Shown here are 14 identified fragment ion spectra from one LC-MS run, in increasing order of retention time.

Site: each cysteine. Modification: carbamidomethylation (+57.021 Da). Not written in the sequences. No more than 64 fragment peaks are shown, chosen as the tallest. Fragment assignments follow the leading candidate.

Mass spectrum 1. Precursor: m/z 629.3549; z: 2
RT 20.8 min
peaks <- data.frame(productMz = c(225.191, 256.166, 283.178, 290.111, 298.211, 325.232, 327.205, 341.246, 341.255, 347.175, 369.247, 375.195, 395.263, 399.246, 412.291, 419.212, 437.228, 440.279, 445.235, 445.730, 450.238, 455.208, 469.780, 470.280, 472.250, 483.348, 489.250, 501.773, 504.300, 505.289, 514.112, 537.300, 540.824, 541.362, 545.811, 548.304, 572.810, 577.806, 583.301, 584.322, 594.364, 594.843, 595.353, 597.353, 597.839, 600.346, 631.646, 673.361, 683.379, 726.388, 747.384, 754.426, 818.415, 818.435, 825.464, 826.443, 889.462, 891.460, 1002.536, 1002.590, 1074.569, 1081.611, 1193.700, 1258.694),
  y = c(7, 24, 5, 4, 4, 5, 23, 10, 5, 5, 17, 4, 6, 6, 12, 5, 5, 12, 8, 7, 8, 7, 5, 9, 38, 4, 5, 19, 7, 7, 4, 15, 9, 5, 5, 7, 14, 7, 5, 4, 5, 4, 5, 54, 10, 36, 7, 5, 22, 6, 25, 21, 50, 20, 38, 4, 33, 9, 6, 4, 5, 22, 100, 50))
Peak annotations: [(375.195, "y3"), (472.250, "y4"), (600.346, "y5"), (747.384, "y6"), (818.415, "y7"), (889.462, "y8"), (445.235, "y8^2+"), (1002.536, "y9"), (501.773, "y9^2+"), (537.300, "y10^2+"), (572.810, "y11^2+"), (256.166, "b3"), (369.247, "b4"), (440.279, "b5"), (683.379, "y6-64"), (505.289, "y10-64^2+"), (594.364, "b7-64"), (341.255, "a4"), (412.291, "a5"), (597.353, "parent-64^2+"), (327.205, "AALA internal"), (347.175, "AM(ox)K internal")]
First choice: LAALAAM(ox)KPEAR, 99%
Measured neutral mass: 1256.695 Da

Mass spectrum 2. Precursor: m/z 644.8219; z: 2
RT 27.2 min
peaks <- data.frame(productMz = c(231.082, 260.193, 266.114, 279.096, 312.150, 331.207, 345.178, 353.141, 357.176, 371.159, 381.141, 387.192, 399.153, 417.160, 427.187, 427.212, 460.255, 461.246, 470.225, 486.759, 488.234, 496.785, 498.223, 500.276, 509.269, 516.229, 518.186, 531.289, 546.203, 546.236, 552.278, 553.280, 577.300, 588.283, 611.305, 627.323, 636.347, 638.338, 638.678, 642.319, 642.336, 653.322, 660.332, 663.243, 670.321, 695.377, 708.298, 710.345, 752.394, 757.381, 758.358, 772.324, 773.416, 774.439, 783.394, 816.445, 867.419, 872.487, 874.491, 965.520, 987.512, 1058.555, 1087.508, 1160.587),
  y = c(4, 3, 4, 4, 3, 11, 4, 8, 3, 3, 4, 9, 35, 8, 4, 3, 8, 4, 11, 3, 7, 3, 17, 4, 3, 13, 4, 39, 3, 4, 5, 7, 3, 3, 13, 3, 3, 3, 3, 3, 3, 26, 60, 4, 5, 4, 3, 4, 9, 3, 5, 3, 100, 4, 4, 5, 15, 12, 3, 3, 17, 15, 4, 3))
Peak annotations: [(331.207, "y3"), (460.255, "y4"), (531.289, "y5"), (660.332, "y6"), (773.416, "y7"), (872.487, "y8"), (987.512, "y9"), (1058.555, "y10"), (417.160, "b4"), (516.229, "b5"), (758.358, "b7"), (642.319, "y6-18"), (399.153, "b4-18"), (498.223, "b5-18"), (611.305, "b6-18"), (488.234, "a5"), (357.176, "AEGV internal")]
First choice: ETADVIEAEGVR, 99%
Measured neutral mass: 1287.629 Da

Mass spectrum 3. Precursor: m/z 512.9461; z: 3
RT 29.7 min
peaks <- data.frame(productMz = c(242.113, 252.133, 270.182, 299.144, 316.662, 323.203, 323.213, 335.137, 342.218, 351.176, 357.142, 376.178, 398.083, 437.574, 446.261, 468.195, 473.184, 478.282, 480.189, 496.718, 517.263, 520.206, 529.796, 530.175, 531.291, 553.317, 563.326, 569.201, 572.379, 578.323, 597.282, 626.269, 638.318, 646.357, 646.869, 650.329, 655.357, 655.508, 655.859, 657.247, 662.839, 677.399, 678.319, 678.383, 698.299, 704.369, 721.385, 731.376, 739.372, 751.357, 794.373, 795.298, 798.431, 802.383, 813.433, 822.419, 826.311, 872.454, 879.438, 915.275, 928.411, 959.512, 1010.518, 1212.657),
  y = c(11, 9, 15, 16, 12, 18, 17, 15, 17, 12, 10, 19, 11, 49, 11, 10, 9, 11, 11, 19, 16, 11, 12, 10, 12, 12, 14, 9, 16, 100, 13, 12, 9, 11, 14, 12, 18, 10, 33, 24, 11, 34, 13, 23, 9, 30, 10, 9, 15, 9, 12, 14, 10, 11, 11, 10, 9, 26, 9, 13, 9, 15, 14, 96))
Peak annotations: [(478.282, "y4"), (959.512, "y9"), (529.796, "y10^2+"), (1212.657, "y12"), (655.357, "y13^2+"), (578.323, "b7"), (798.431, "y7-17"), (646.357, "y13-18^2+"), (704.369, "b9-18")]
First choice: VGAPGPVSGHVTGFVR, 90%
Measured neutral mass: 1535.816 Da

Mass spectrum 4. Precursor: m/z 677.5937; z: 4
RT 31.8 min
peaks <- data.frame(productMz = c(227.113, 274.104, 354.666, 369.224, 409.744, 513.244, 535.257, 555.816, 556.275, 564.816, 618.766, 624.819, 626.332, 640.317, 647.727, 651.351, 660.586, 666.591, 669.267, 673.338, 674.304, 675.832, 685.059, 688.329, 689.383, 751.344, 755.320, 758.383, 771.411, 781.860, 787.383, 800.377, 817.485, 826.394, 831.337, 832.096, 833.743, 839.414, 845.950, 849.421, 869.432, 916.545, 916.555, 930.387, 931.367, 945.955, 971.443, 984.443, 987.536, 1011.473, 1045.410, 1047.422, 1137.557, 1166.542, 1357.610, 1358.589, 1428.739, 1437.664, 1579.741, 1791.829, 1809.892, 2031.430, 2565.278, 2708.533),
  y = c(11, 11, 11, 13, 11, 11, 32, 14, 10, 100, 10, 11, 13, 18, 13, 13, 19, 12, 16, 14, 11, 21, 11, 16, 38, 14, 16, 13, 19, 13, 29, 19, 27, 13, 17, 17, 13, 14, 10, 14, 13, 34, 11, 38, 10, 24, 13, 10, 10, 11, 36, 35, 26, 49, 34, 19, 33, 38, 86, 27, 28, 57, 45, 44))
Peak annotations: [(689.383, "y7"), (817.485, "y8"), (916.545, "y9"), (564.816, "y11^2+"), (1428.739, "y14"), (771.411, "y15^2+"), (832.096, "y24^3+"), (2565.278, "y25"), (758.383, "b8"), (1166.542, "b12"), (640.317, "b13^2+"), (675.832, "b14^2+"), (1579.741, "b16"), (1791.829, "b18"), (945.955, "b19^2+"), (555.816, "y11-18^2+"), (781.860, "b16-17^2+"), (673.338, "parent-17^4+"), (274.104, "ASD internal")]
First choice: AAASDVKDAAHEIANDPDVKEAGTAIK, 90%
Measured neutral mass: 2706.346 Da

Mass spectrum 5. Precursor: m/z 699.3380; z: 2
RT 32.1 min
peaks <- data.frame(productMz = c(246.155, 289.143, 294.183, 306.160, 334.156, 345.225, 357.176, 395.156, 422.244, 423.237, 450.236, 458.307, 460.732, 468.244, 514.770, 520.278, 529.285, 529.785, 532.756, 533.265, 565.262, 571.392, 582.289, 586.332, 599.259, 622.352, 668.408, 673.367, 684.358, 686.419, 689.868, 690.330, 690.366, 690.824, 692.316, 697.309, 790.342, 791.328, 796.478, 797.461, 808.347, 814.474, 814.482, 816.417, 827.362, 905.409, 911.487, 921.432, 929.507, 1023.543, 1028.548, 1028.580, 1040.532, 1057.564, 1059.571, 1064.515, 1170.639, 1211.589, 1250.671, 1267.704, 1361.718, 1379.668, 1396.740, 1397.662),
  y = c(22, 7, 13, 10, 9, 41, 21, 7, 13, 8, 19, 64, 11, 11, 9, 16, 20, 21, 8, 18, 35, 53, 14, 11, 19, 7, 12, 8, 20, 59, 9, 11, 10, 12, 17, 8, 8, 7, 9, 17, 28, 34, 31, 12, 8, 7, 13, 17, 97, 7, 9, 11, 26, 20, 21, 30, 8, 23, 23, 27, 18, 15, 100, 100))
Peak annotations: [(450.236, "y4"), (460.732, "y8^2+"), (1064.515, "y10"), (532.756, "y10^2+"), (1211.589, "y11"), (334.156, "b2"), (306.160, "a2"), (690.330, "parent-18^2+"), (690.824, "parent-17^2+"), (1397.662, "parent")]
First choice: WFGSHVAYTMAK, 90%
Measured neutral mass: 1396.661 Da
Likely also present: EPIQDQDIIVAR (2+, m/z 698.88): y2 246.155, y3 345.225, y4 458.307, b4 468.244, y5 571.392, y6 686.419, y7 814.474, y8 929.507, y9 1057.564, y10 1170.639

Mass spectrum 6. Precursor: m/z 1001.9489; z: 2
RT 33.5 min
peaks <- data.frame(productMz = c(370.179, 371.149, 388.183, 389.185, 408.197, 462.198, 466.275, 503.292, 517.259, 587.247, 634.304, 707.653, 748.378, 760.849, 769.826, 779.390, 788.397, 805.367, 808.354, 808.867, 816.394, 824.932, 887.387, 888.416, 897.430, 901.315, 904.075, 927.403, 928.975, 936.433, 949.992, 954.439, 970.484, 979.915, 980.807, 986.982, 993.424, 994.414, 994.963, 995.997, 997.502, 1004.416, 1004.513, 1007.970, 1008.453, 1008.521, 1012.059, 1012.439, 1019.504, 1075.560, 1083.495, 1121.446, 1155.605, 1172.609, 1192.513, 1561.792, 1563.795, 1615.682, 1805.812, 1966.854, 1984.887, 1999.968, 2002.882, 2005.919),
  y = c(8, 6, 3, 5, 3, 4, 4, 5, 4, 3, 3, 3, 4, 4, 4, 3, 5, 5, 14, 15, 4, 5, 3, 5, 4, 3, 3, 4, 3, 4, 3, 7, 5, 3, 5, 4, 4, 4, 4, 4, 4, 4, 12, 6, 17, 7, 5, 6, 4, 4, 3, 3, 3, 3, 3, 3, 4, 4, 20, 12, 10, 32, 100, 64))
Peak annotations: [(634.304, "y4"), (805.367, "y6"), (1615.682, "y14"), (808.354, "y14^2+"), (887.387, "y16^2+"), (388.183, "b4"), (1012.439, "b10"), (1083.495, "b11"), (587.247, "y10-18^2+"), (370.179, "b4-18"), (371.149, "b4-17"), (993.424, "parent-17^2+"), (2002.882, "parent")]
First choice: QTGTPPTEAEADGNWSWR, 90%
Measured neutral mass: 2001.883 Da

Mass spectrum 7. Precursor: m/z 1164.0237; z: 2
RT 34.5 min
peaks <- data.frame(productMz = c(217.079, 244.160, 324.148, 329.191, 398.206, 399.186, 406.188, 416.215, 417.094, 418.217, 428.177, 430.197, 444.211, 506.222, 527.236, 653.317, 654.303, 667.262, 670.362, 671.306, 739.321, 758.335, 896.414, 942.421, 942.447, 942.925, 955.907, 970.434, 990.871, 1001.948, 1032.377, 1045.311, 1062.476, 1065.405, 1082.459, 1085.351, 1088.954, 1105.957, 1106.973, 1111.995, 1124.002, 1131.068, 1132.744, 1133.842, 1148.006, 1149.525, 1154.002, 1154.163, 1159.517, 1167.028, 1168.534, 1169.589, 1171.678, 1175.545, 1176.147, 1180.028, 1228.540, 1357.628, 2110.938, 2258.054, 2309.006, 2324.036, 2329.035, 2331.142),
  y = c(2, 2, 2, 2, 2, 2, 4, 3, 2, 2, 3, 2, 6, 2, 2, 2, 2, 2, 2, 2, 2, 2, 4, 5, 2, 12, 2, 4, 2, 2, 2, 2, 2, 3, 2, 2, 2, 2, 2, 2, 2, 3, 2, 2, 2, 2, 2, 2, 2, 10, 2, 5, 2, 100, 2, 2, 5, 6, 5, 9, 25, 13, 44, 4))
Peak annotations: [(406.188, "y4"), (654.303, "y6"), (896.414, "y10"), (1082.459, "y12"), (942.421, "y19^2+"), (2110.938, "y21"), (217.079, "b2"), (444.211, "b4"), (970.434, "b9"), (1111.995, "y22-17^2+"), (739.321, "b7-18"), (1228.540, "b11-17"), (942.447, "a9")]
First choice: SELNPESNVQFGEGGAGTFSDGK, 90%
Measured neutral mass: 2326.033 Da

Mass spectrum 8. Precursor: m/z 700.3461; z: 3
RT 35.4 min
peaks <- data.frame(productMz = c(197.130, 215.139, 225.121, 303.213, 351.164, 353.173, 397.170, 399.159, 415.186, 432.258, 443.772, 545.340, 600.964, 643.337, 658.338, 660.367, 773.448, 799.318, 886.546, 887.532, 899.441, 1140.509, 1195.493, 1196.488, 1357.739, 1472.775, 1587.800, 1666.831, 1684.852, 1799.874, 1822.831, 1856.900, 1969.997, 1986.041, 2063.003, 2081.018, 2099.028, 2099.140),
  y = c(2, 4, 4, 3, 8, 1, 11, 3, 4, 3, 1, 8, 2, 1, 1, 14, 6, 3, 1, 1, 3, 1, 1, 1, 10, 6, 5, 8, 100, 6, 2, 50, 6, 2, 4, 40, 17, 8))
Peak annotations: [(303.213, "y2"), (432.258, "y3"), (545.340, "y4"), (660.367, "y5"), (773.448, "y6"), (886.546, "y7"), (443.772, "y7^2+"), (1357.739, "y11"), (1472.775, "y12"), (1587.800, "y13"), (1684.852, "y14"), (1799.874, "y15"), (1856.900, "y16"), (1969.997, "y17"), (415.186, "b4"), (643.337, "y5-17"), (1666.831, "y14-18"), (225.121, "b2-18"), (397.170, "b4-18"), (1195.493, "b11-18"), (1196.488, "b11-17"), (215.139, "a2"), (2099.028, "parent")]
First choice: ELGDPDDARDELIDLEKR, 99%
Measured neutral mass: 2098.016 Da

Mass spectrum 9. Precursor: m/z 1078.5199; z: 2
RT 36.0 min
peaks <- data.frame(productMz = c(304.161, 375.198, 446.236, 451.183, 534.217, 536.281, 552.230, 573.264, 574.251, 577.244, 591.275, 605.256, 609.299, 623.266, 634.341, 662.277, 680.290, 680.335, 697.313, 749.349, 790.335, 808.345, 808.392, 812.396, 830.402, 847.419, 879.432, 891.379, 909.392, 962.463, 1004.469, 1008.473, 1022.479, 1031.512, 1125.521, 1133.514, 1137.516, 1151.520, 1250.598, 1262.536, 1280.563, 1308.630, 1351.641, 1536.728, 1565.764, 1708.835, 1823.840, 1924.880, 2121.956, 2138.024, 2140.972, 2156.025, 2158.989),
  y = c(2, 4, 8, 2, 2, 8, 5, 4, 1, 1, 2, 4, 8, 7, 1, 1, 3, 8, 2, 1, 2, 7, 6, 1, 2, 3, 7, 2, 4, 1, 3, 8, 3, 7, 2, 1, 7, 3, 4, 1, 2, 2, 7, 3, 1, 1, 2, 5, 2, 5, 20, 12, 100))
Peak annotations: [(536.281, "y4"), (847.419, "y7"), (1031.512, "y9"), (1308.630, "y11"), (1565.764, "y14"), (591.275, "b5"), (749.349, "b7"), (962.463, "b9"), (1125.521, "b10"), (573.264, "b5-18"), (574.251, "b5-17"), (830.402, "b8-18"), (2156.025, "parent")]
First choice: EFQSVGTVNYPSPDVPYTR, 90%
Measured neutral mass: 2155.025 Da

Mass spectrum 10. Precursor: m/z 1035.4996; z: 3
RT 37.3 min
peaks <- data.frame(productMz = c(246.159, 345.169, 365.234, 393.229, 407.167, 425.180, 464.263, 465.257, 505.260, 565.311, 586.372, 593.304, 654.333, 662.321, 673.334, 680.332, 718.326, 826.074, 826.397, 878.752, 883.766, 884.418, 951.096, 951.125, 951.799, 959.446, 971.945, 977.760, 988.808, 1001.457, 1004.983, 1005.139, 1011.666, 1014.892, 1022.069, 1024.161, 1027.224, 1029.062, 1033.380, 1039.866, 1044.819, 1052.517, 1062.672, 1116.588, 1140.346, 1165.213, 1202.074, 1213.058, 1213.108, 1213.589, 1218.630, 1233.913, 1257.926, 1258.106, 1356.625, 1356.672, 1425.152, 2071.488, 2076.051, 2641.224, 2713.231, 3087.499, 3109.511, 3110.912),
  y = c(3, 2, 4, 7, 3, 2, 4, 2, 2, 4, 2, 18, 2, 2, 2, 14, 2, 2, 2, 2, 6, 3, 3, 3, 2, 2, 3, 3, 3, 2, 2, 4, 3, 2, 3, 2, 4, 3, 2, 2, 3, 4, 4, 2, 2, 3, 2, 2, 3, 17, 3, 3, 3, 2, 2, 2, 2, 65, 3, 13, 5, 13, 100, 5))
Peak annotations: [(586.372, "y5"), (654.333, "y11^2+"), (1001.457, "y17^2+"), (1213.108, "y22^2+"), (2641.224, "y24"), (1356.625, "y25^2+"), (1425.152, "y26^2+"), (393.229, "b4"), (464.263, "b5"), (593.304, "b6"), (680.332, "b7"), (662.321, "b7-18"), (565.311, "a6")]
First choice: AALHAESPVAGVYDTAEDRDSAYEILQGR, 90%
Measured neutral mass: 3103.477 Da

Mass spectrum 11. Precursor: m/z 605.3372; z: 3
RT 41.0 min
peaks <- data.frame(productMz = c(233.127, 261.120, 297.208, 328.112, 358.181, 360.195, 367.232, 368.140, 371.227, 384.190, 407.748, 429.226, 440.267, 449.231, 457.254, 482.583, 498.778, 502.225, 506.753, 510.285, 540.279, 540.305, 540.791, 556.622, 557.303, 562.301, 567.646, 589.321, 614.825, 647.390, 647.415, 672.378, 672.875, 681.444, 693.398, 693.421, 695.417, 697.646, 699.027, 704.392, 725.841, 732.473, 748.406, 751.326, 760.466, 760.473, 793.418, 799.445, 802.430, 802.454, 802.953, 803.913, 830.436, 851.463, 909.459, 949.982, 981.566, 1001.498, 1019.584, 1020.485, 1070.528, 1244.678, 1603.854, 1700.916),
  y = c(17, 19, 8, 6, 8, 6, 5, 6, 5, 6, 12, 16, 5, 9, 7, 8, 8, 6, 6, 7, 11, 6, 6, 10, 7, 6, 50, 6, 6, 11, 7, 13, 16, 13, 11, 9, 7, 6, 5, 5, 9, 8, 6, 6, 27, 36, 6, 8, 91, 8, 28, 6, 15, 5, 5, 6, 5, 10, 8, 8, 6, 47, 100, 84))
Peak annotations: [(510.285, "y8^2+"), (1244.678, "y11"), (672.378, "y12^2+"), (1603.854, "y14"), (802.430, "y14^2+"), (1700.916, "y15"), (567.646, "y15^3+"), (429.226, "y3-17"), (793.418, "y14-18^2+"), (672.875, "y12^2+ isotope")]
First choice: LPPYVPGAFIAIEDRR, 90%
Measured neutral mass: 1812.990 Da

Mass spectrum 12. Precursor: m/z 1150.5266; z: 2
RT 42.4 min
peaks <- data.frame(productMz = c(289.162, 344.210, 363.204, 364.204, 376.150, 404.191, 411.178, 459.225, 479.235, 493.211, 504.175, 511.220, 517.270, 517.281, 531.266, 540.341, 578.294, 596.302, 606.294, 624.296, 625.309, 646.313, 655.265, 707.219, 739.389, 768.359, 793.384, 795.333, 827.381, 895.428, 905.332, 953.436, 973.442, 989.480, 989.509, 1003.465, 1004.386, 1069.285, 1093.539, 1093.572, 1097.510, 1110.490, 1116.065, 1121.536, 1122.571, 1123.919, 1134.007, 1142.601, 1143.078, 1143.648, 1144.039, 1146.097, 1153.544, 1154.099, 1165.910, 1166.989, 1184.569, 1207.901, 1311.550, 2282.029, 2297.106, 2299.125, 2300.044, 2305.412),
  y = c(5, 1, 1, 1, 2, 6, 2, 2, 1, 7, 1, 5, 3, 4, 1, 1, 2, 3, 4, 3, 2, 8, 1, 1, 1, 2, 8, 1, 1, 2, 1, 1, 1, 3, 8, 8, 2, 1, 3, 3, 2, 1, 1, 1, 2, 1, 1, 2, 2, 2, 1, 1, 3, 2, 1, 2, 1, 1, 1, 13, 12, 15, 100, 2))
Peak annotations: [(289.162, "y2"), (404.191, "y3"), (517.270, "y4"), (646.313, "y5"), (793.384, "y6"), (989.509, "y8"), (895.428, "y16^2+"), (1003.465, "y18^2+"), (511.220, "b4"), (624.296, "b5"), (768.359, "b7"), (1311.550, "b12"), (493.211, "b4-18"), (606.294, "b5-18"), (2300.044, "parent")]
First choice: FFDTIGSDQDANPVFELDNR, 99%
Measured neutral mass: 2299.039 Da

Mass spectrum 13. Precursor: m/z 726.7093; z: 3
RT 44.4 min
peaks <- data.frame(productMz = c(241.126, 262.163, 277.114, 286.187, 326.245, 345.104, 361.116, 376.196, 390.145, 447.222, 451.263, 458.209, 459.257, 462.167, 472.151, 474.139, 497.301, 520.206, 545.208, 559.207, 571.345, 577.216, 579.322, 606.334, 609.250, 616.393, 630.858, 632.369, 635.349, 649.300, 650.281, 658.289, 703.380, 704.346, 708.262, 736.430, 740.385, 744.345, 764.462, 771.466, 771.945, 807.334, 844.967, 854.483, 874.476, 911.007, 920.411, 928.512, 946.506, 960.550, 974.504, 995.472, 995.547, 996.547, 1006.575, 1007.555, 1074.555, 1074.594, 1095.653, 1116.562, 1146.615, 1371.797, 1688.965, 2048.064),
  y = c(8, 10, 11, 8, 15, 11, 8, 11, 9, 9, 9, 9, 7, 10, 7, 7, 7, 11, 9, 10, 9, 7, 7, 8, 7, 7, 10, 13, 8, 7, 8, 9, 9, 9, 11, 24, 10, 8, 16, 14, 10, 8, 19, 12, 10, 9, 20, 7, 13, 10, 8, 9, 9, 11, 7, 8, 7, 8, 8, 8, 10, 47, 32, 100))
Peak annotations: [(632.369, "y6"), (946.506, "y9"), (1074.594, "y10"), (1371.797, "y13"), (1688.965, "y16"), (844.967, "y16^2+"), (995.547, "y19^2+"), (361.116, "b4"), (708.262, "b7"), (807.334, "b8"), (920.411, "b9"), (928.512, "y9-18"), (472.151, "b5-18"), (326.245, "VLL internal"), (447.222, "EFAV internal")]
First choice: MGGDEFAVLLAQADKETALAK, 90%
Measured neutral mass: 2177.106 Da

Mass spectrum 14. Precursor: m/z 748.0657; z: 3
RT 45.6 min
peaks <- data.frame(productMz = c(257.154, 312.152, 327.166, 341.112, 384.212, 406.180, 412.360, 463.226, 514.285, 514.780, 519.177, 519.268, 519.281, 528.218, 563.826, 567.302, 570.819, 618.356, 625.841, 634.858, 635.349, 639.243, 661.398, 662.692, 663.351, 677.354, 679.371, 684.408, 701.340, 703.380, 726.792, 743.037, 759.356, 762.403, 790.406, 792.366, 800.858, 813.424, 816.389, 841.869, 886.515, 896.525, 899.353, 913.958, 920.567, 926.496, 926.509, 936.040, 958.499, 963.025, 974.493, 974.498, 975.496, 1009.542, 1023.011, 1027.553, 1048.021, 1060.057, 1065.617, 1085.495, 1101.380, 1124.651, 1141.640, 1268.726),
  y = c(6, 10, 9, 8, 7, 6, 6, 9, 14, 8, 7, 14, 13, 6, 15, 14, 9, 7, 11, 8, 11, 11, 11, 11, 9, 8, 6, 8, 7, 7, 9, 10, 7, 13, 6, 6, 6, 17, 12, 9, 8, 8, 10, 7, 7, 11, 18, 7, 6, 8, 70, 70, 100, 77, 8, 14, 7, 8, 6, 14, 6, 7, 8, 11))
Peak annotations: [(663.351, "y6"), (762.403, "y7"), (974.498, "y9"), (813.424, "b7"), (926.509, "b8"), (1027.553, "b9"), (514.285, "b9^2+"), (570.819, "b10^2+"), (634.858, "b11^2+"), (1009.542, "b9-18"), (625.841, "b11-18^2+"), (975.496, "b18-18^2+")]
First choice: SNFLHTLITLQPDVMGLSQK, 90%
Measured neutral mass: 2241.175 Da

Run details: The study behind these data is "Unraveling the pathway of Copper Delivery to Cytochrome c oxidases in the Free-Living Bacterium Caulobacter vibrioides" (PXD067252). The sample is from Caulobacter vibrioides NA1000. Conditions of this sample: strain: NA1000; material: whole cells. The digestion used trypsin. The measurements were made on timsTOF Pro.